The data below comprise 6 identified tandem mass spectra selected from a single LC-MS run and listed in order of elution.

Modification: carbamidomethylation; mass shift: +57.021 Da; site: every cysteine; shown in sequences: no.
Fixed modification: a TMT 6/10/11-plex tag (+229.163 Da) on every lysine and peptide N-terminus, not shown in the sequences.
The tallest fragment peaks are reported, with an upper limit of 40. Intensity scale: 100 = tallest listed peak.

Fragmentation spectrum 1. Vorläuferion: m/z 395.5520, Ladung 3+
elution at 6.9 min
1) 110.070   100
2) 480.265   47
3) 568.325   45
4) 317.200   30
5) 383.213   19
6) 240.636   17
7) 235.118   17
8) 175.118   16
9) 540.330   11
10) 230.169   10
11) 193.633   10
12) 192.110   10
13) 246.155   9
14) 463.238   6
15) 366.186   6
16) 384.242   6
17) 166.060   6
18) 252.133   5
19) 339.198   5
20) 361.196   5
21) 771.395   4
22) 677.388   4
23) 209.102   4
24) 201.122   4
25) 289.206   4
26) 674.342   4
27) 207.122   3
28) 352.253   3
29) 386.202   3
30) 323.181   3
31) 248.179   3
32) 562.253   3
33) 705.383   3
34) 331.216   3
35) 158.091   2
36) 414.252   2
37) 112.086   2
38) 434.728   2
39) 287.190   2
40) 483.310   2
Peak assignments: 175.118: y1 +R, 246.155: y2 +A, 383.213: y3 +H, 192.110: y3^2, 480.265: y4 +P, 240.636: y4^2, 674.342: y6 +GH, 771.395: y7 +P, 386.202: y7^2, 434.728: y8^2 +P, 317.200: b1 +S, 414.252: b2 +P, 568.325: b4 +PG, 705.383: b5 +H, 158.091: y1-NH3, 366.186: y3-NH3, 463.238: y4-NH3, 289.206: a1, 483.310: a3, 540.330: a4, 677.388: a5, 207.122: int. HP-CO, 209.102: int. HA, 235.118: int. HP, 252.133: int. PPG, 110.070: imm(H), 112.086: imm(R-NH3), 230.169: cleaved tag
Likeliest peptide: SPPGHPHAR, 0.99

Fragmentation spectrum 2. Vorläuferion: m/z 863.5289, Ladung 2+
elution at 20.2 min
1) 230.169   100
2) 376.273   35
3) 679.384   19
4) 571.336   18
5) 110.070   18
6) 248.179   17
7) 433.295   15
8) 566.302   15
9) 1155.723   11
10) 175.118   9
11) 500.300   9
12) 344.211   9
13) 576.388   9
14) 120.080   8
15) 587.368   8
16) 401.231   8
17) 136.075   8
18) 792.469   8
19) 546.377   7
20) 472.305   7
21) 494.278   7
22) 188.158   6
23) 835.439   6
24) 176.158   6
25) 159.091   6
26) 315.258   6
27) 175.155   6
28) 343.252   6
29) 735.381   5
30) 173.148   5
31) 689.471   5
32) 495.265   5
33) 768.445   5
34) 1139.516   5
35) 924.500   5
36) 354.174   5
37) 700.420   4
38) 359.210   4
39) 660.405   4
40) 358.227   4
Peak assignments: 376.273: y1 +K, 576.388: y3 +SI, 689.471: y4 +L, 1155.723: y9, 344.211: b1 +N, 401.231: b2 +G, 500.300: b3 +V, 571.336: b4 +A, 924.500: b8, 472.305: a3, 354.174: int. PGAQ, 230.169: cleaved tag
Likeliest peptide: NGVAPGAQILSIK, 0.99

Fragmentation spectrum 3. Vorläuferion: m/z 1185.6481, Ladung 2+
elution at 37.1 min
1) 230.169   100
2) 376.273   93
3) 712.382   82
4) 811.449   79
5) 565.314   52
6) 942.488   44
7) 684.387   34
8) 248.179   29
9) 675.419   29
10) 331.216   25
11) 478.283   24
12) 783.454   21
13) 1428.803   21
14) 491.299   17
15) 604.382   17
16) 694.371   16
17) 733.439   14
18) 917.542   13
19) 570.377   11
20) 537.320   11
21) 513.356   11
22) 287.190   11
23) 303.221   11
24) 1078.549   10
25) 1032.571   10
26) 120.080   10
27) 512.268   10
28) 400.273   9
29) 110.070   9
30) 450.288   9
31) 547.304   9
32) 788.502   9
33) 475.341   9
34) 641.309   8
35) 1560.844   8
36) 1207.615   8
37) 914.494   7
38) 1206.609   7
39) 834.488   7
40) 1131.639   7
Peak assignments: 376.273: y1 +K, 491.299: y2 +D, 604.382: y3 +L, 675.419: y4 +A, 788.502: y5 +I, 917.542: y6 +E, 1032.571: y7 +D, 1131.639: y8 +V, 1428.803: y11 +PSL, 331.216: b1 +T, 478.283: b2 +F, 565.314: b3 +S, 712.382: b4 +F, 811.449: b5 +V, 942.488: b6 +M, 547.304: b3-H2O, 694.371: b4-H2O, 303.221: a1, 450.288: a2, 537.320: a3, 684.387: a4, 783.454: a5, 914.494: a6, 512.268: int. PSLVD, 641.309: int. PSLVDE, 120.080: imm(F), 230.169: cleaved tag
Likeliest peptide: TFSFVMPSLVDEIALDK, 0.99

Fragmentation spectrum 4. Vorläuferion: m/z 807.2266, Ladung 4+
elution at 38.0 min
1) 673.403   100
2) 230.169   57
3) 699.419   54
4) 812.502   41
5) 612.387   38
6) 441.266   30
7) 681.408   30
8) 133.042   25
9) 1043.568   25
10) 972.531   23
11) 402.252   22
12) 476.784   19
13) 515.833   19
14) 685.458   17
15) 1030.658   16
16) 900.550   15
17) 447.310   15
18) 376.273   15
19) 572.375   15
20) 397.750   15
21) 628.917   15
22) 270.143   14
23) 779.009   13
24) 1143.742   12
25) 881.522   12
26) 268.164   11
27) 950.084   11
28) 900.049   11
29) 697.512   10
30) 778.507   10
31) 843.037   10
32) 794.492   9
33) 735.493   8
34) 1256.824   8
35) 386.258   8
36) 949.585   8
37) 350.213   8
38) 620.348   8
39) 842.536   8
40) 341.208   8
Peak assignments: 376.273: y1 +K, 447.310: y2 +A, 673.403: y4 +PE, 1030.658: y5 +K, 515.833: y5^2, 1143.742: y6 +L, 572.375: y6^2, 1256.824: y7 +L, 628.917: y7^2, 685.458: y8^2 +L, 778.507: y10^2 +SV, 842.536: y11^2 +Q, 900.049: y12^2 +D, 949.585: y13^2 +V, 402.252: b2 +AT, 612.387: b4 +PL, 699.419: b5 +S, 812.502: b6 +L, 972.531: b7 +C, 1043.568: b8 +A, 681.408: b5-H2O, 794.492: b6-H2O, 697.512: int. LLLK, 133.042: imm(C(cam)), 230.169: cleaved tag, 779.009: y10^2 iso1, 843.037: y11^2 iso1, 900.550: y12^2 iso1, 950.084: y13^2 iso1
Likeliest peptide: ATPLSLCALTAVDQSVLLLKPEAK, 0.99

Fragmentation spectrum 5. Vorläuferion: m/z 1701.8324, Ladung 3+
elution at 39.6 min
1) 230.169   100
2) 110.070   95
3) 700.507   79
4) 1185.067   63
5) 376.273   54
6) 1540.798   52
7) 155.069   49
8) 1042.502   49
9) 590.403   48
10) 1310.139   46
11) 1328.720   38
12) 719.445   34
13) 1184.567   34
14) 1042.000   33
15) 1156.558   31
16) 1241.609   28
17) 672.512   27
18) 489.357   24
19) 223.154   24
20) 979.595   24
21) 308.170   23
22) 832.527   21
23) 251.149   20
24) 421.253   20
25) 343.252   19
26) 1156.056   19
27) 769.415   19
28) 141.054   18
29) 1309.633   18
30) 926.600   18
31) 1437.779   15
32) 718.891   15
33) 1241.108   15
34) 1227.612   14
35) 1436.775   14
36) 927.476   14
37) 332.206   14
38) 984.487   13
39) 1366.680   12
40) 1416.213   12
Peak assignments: 376.273: y1 +K, 489.357: y2 +L, 590.403: y3 +T, 719.445: y4 +E, 832.527: y5 +L, 979.595: y6 +F, 1328.720: y9 +GYE, 1540.798: y11 +PD, 343.252: b1 +L, 700.507: b2 +K, 926.600: b4 +PE, 1436.775: b8, 718.891: b8^2, 769.415: b9^2 +T, 984.487: b12^2 +WED, 1042.000: b13^2 +D, 1156.056: b15^2 +LD, 1184.567: b16^2 +G, 1241.108: b17^2 +I, 1309.633: b18^2 +H, 672.512: a2, 223.154: int. IH-CO, 251.149: int. IH, 308.170: int. GIH, 421.253: int. GIHI, 110.070: imm(H), 230.169: cleaved tag, 1042.502: b13^2 iso1, 1156.558: b15^2 iso1, 1185.067: b16^2 iso1, 1241.609: b17^2 iso1, 1310.139: b18^2 iso1, 1437.779: b8 iso1
Likeliest peptide: LKPESMYETWEDDLDGIHIVAFAEEADPDGYEFLETLK, 0.99

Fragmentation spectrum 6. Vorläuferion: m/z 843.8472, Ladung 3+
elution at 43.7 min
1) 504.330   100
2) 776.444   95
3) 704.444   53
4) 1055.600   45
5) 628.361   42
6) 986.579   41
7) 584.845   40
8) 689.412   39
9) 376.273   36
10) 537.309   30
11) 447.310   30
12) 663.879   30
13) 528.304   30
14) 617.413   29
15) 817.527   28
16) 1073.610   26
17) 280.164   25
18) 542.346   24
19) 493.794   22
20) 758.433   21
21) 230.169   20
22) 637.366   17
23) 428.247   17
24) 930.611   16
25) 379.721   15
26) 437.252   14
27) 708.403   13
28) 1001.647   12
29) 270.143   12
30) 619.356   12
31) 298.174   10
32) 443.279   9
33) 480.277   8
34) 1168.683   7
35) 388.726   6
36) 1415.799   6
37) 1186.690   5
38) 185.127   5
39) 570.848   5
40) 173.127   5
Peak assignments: 376.273: y1 +K, 447.310: y2 +A, 504.330: y3 +G, 617.413: y4 +L, 704.444: y5 +S, 817.527: y6 +L, 930.611: y7 +I, 1001.647: y8 +A, 443.279: b2 +NV, 542.346: b3 +V, 689.412: b4 +F, 776.444: b5 +S, 986.579: b7 +PL, 1073.610: b8 +S, 1186.690: b9 +I, 1415.799: b12 +SAA, 758.433: b5-H2O, 1055.600: b8-H2O, 1168.683: b9-H2O, 185.127: int. AL, 280.164: int. SPL-H2O, 298.174: int. SPL, 230.169: cleaved tag
Likeliest peptide: NVVFSPLSISAALAILSLGAK, 0.99

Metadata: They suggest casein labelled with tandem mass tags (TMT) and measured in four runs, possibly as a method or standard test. Proteins were proteolysed with trypsin. How were the ions fragmented? By HCD.